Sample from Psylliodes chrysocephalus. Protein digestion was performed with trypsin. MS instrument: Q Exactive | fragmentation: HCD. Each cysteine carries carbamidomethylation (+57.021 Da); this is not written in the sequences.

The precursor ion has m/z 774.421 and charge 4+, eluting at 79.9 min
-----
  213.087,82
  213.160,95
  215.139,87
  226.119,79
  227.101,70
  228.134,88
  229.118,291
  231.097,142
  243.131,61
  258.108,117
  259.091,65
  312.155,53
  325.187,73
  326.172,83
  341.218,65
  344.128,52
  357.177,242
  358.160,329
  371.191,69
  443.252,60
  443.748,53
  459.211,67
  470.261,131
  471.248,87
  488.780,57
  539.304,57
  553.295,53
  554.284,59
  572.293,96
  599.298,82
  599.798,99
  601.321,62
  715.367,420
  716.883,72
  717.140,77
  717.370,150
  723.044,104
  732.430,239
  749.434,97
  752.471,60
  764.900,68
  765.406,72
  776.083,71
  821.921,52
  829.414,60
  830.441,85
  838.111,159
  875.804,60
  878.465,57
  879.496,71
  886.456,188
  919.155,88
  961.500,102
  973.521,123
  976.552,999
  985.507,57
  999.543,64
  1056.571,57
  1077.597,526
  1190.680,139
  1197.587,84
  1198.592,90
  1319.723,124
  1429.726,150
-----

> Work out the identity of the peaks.
y6 at 749.434; y7(2+) at 443.748; y8 at 973.521; y10(2+) at 601.321; y12 at 1429.726; y12(2+) at 715.367; y13(2+) at 764.900; y14(2+) at 821.921; y15(2+) at 878.465; y17(2+) at 999.543; y20(3+) at 776.083; y21(3+) at 838.111; y22(3+) at 875.804; y24(3+) at 961.500; b2 at 213.160; b3 at 341.218; b4 at 470.261; internal-PMD at 344.128; internal-VQE at 357.177; internal-QEI at 371.191; y13(2+) M+1 at 765.406

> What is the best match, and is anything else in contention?
LVQEIWNTLNKLNVPMDISHYNALLR [0.99]

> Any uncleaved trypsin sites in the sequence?
1 altogether: after K11.